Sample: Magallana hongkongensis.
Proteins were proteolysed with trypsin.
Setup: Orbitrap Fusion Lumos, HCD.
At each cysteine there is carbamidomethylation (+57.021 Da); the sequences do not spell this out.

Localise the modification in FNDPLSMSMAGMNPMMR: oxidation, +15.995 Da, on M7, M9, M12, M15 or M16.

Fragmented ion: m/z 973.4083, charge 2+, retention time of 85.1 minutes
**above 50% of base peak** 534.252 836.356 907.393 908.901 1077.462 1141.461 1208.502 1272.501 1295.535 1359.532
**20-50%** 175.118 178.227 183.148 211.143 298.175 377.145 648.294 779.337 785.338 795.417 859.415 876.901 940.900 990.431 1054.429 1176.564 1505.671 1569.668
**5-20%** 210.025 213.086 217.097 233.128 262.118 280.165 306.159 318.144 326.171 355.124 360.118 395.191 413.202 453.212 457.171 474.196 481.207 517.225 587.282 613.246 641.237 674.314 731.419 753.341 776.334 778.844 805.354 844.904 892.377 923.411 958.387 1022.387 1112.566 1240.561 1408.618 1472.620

The site of modification is M9; the peptide is FNDPLSMSM(ox)AGMNPMMR. The observation of b7 at 805.354, y9 at 1054.429 and y10 at 1141.461 is consistent with M9 and inconsistent with M7. What is seen for y6 at 779.337, y7 at 836.356 and y8 at 907.393 fits M9 and does not fit M12. Placement on M9 fits y4 at 534.252, y7 at 836.356 and y8 at 907.393; placement on M15 does not.

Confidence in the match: 99%
Ion assignments: y1 (175.12); int(PL-CO) (183.15); int(PL) (211.14); int(DP) (213.09); b2 (262.12); int(PLS-H2O) (280.17); int(PLS) (298.18); y2 (306.16); int(DPL) (326.17); b3-NH3 (360.12); b3 (377.15); int(DPLS) (413.20); b4-NH3 (457.17); b4 (474.20); y4-NH3 (517.23); y4 (534.25); b5 (587.28); y5 (648.29); b6 (674.31); y14-CH4SO²⁺ (753.34); y14-H2O²⁺ (776.33); y6 (779.34); y14²⁺ (785.34); b7 (805.35); y7 (836.36); b8 (892.38); y8 (907.39); y9-CH4SO (990.43); b9-NH3 (1022.39); y9 (1054.43); y10-CH4SO (1077.46); y10 (1141.46); y11-CH4SO (1208.50); y11 (1272.50); y12-CH4SO (1295.54); y12 (1359.53); y13-CH4SO (1408.62); y13 (1472.62); y14-CH4SO (1505.67); y14 (1569.67)